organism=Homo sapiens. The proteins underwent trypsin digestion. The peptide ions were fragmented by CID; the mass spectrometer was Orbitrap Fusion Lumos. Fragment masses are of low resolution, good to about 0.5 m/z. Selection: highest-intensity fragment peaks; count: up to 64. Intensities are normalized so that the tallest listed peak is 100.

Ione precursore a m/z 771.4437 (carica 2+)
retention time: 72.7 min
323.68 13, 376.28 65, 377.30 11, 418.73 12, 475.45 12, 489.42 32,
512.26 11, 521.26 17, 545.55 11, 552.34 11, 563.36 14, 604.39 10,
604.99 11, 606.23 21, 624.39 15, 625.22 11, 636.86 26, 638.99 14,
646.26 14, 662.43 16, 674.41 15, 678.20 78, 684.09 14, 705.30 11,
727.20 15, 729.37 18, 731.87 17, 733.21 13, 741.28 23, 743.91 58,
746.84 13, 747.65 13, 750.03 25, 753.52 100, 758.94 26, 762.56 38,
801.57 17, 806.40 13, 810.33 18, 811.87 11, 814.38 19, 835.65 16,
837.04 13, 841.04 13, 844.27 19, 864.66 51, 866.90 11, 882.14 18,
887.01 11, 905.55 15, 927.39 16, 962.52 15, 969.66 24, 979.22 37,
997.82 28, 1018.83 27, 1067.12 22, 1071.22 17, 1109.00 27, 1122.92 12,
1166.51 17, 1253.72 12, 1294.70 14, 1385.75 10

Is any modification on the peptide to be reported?
Yes, modified as follows: a TMT 6/10/11-plex tag on the N-terminus and a TMT 6/10/11-plex tag on K8.

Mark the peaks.
376.28 y1, 475.45 y2, 864.66 y5, 979.22 y6, 563.36 b2, 678.20 b3, 1166.51 b7, 762.56 precursor-H2O++

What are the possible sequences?
(tmt)-FWDFELVK(tmt)
Match probability: 95%

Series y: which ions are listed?
y1, y2, y5 and y6.